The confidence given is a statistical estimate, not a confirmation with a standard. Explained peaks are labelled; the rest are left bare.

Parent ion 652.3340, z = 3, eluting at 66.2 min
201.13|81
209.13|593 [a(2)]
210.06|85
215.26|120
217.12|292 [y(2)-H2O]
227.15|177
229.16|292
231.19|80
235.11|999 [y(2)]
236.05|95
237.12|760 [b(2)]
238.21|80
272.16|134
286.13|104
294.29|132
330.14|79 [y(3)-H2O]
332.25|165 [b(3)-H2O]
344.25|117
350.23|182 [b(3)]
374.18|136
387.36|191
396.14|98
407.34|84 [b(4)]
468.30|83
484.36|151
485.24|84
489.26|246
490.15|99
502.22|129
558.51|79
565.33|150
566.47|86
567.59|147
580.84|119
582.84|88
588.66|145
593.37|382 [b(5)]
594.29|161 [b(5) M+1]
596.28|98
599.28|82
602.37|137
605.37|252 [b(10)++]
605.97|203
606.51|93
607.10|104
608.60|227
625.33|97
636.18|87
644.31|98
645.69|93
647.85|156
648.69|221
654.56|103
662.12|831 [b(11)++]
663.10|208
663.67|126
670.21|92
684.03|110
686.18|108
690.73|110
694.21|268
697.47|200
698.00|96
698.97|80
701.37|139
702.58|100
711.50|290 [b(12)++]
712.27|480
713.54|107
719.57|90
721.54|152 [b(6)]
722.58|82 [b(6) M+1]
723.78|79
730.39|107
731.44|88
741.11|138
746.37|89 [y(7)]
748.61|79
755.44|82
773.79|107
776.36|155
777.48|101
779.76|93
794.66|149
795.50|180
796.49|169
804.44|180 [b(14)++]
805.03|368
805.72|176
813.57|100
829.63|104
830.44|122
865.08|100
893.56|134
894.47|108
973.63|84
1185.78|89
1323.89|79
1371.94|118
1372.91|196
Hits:
1) HVLGWKPEFDLVEGLTD [0.99]
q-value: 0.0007
Precursor neutral mass: 1953.980 Da

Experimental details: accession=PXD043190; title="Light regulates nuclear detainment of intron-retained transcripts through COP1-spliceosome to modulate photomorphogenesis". The sample comes from Arabidopsis thaliana. Experimental condition: genotype: DCS4 overexpression (Flag tag); treatment: immunoprecipitation bait DCS4 (Flag tag). Proteins were cut into peptides with trypsin. Peptides were fragmented with HCD and the spectra were recorded on Orbitrap Fusion. Expect fragment mass errors of up to 0.5 m/z.